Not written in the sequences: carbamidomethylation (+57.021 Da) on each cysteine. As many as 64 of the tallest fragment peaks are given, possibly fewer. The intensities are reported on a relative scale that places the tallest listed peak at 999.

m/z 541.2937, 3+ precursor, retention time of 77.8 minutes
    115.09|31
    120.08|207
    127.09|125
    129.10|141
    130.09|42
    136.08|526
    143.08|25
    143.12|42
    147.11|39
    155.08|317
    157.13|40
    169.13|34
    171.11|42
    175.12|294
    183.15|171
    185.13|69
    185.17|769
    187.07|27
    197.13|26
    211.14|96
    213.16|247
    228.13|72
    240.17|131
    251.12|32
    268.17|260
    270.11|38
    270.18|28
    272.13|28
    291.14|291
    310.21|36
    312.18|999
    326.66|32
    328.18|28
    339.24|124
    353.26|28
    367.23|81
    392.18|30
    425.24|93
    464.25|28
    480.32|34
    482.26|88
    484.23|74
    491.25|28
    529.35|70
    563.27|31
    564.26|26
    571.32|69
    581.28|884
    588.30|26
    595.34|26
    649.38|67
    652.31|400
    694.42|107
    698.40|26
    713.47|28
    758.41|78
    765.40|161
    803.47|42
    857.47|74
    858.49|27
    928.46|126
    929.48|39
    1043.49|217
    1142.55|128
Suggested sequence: VLGPIVDYIAPGDHR, probability 0.99
Elemental formula: C74H116N20O21
Monoisotopic mass: 1620.8624 Da
Precursor error: -1.9 ppm
Share of listed intensity explained: 83%
Backbone bonds with an ion: 12 of 14
From protein: Mannitol dehydrogenase, C-terminal domain (Pden_4177, A1B9P7)
Location: 96-110
Species: Paracoccus denitrificans
Observed mass: 1620.859 Da
Order not fixed by the main ion series: V1-L2, G12-D13
Peak labels: 175.12 (y1 +R); 312.18 (y2 +H); 484.23 (y4 +GD); 581.28 (y5 +P); 291.14 (y5²⁺); 652.31 (y6 +A); 326.66 (y6²⁺); 765.40 (y7 +I); 928.46 (y8 +Y); 1043.49 (y9 +D); 1142.55 (y10 +V); 213.16 (b2 +VL); 270.18 (b3 +G); 367.23 (b4 +P); 480.32 (b5 +I); 694.42 (b7 +VD); 857.47 (b8 +Y); 563.27 (y5-H2O); 564.26 (y5-NH3); 185.17 (a2); 339.24 (a4); 127.09 (internal GP-CO); 143.12 (internal LG-CO); 155.08 (internal GP); 157.13 (internal IA-CO); 171.11 (internal LG); 183.15 (internal PI-CO); 185.13 (internal IA); 211.14 (internal PI); 268.17 (internal LGP); 270.11 (internal PGD); 310.21 (internal PIV); 328.18 (internal IVD); 425.24 (internal PIVD); 491.25 (internal IVDY); 588.30 (internal PIVDY); 136.08 (immonium Y)

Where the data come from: Species: Paracoccus denitrificans PD1222. Conditions of this sample: strain: PD1222; material: cells; time: mid-exponential phase; extract: SDS lysate, tryptic peptides (SP3). The sample was digested using trypsin. Note that the instrument was Q Exactive.